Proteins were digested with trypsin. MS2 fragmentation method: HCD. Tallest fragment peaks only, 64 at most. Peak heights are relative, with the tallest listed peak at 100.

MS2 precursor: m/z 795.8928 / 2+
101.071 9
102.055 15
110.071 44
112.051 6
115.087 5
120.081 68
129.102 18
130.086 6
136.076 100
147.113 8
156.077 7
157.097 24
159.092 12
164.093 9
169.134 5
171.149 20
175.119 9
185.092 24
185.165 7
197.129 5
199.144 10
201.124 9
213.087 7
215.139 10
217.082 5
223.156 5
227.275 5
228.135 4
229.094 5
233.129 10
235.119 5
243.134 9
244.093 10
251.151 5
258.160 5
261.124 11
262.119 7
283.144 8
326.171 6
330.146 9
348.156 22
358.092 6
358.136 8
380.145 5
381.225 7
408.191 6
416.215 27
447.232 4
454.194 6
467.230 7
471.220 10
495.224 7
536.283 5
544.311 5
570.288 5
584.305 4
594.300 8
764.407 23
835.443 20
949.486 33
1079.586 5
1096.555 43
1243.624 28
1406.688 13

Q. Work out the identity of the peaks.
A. 175.119 (y1+); 447.232 (y4+); 594.300 (y5+); 764.407 (y7+); 835.443 (y8+); 949.486 (y9+); 1096.555 (y10+); 1243.624 (y11+); 1406.688 (y12+); 185.092 (b2+); 348.156 (b3+); 495.224 (b4+); 330.146 (b3-H2O+); 157.097 (a2+); 467.230 (a4+); 233.129 (internal PY-CO); 261.124 (internal PY); 262.119 (internal FN); 408.191 (internal PYF); 120.081 (immonium F); 136.076 (immonium Y)

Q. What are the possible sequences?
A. SPYFFNAGLFNTGR - 0.99

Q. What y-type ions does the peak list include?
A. y1, y4, y5, y7, y8, y9, y10, y11 and y12.

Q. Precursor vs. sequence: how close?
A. The error is +5.3 ppm, given a calculated m/z of 795.8886.

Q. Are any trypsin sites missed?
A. No missed cleavages.

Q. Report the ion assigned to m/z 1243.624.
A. m/z 1243.624 is assigned as y11+, that is, the last 11 residues (FFNAGLFNTGR), charge 1+.